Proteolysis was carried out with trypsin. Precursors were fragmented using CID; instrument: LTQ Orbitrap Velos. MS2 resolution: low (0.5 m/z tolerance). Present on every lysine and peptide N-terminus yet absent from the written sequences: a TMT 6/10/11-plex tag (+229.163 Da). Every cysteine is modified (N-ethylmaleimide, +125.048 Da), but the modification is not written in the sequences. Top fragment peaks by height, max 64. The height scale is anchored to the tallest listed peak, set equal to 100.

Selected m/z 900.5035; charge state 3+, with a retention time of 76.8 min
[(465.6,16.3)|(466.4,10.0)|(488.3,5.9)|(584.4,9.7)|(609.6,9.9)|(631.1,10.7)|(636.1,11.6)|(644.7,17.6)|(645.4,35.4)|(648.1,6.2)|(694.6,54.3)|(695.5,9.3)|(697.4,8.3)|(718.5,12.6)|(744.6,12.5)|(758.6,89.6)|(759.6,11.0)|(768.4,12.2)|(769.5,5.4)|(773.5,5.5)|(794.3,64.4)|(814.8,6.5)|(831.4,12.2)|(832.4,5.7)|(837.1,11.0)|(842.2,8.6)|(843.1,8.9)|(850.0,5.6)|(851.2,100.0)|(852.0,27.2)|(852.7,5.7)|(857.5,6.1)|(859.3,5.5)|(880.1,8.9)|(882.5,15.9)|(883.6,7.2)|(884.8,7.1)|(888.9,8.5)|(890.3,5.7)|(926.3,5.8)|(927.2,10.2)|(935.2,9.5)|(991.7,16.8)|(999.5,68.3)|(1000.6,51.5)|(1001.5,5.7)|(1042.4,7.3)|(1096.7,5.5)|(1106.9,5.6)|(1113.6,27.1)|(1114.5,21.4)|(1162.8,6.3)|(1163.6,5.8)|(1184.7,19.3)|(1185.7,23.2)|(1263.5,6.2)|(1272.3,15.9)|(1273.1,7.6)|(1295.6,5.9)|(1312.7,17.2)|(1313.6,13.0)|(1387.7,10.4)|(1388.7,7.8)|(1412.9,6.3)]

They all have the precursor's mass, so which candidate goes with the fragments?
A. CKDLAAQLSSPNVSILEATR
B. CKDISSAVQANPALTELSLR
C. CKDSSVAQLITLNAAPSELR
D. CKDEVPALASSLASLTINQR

Option: B; peptide: CKDISSAVQANPALTELSLR. Totals of matched b and y ions: 8 for A, 21 for B, 7 for C and 7 for D.

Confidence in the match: firm
What each peak is:
465.6: b3++
488.3: y4
609.6: b6++
644.7: b7++
694.6: b8++
697.4: y13-H2O++
718.5: y6
758.6: b9++
794.3: b10++
831.4: y7
832.4: y7 M+1
851.2: b11++
935.2: b13++
991.7: b14++
999.5: y9
1000.6: y9 M+1
1113.6: y10
1114.5: y10 M+1
1184.7: y11
1295.6: y12-NH3
1312.7: y12
1313.6: y12 M+1
1387.7: b8
1388.7: b8 M+1